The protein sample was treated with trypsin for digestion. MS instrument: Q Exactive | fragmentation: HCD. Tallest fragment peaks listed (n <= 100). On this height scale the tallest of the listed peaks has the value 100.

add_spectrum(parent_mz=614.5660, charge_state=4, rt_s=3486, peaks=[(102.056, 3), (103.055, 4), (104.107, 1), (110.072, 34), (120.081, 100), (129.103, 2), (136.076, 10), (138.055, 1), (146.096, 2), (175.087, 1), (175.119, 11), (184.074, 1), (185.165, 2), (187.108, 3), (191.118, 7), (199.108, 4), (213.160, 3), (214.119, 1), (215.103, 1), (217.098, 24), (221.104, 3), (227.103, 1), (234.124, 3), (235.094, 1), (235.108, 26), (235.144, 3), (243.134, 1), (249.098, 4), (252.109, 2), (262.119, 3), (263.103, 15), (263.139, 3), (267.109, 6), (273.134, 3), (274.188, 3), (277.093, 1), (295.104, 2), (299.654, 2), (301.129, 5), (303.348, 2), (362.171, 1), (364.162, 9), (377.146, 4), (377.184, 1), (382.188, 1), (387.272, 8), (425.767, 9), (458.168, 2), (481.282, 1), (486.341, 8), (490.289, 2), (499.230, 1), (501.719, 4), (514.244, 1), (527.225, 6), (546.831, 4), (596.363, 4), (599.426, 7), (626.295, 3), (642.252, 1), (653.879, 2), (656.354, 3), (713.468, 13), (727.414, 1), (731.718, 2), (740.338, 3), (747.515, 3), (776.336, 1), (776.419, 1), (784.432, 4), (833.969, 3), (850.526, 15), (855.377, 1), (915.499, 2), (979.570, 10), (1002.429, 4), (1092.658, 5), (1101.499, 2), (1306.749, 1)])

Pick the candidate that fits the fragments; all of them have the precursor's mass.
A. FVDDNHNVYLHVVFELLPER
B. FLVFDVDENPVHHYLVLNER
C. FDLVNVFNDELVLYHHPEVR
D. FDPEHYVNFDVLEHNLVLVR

Candidate D. b and y ions matched to peaks: 2 for A, 1 for B, 4 for C and 24 for D.

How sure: secure, 99%
Peaks accounted for:
m/z 102.056: E immonium
m/z 110.072: H immonium
m/z 120.081: F immonium
m/z 136.076: Y immonium
m/z 175.119: y1
m/z 185.165: internal VL-CO
m/z 187.108: internal DV-CO
m/z 199.108: internal PE-CO
m/z 213.160: internal VL
m/z 214.119: internal VN
m/z 215.103: internal DV
m/z 227.103: internal PE
m/z 234.124: internal NF-CO
m/z 235.108: a2
m/z 235.144: internal YV-CO
m/z 243.134: internal LE
m/z 249.098: internal EH-H2O
m/z 252.109: internal HN
m/z 262.119: internal NF
m/z 263.103: b2
m/z 263.139: internal YV
m/z 267.109: internal EH
m/z 273.134: internal HY-CO
m/z 274.188: y2
m/z 301.129: internal HY
m/z 362.171: internal FDV
m/z 364.162: internal PEH
m/z 377.146: internal NFD
m/z 377.184: internal YVN
m/z 387.272: y3
m/z 425.767: y7²⁺
m/z 481.282: y8-H2O²⁺
m/z 486.341: y4
m/z 490.289: y8²⁺
m/z 501.719: b8²⁺
m/z 514.244: internal HYVN
m/z 527.225: internal PEHY
m/z 546.831: y9²⁺
m/z 596.363: y10²⁺
m/z 599.426: y5
m/z 626.295: internal PEHYV
m/z 653.879: y11²⁺
m/z 656.354: y16³⁺
m/z 713.468: y6
m/z 727.414: y12²⁺
m/z 731.718: y18³⁺
m/z 740.338: internal PEHYVN
m/z 784.432: y13²⁺
m/z 833.969: y14²⁺
m/z 850.526: y7
m/z 915.499: y15²⁺
m/z 979.570: y8
m/z 1002.429: b8
m/z 1092.658: y9
m/z 1306.749: y11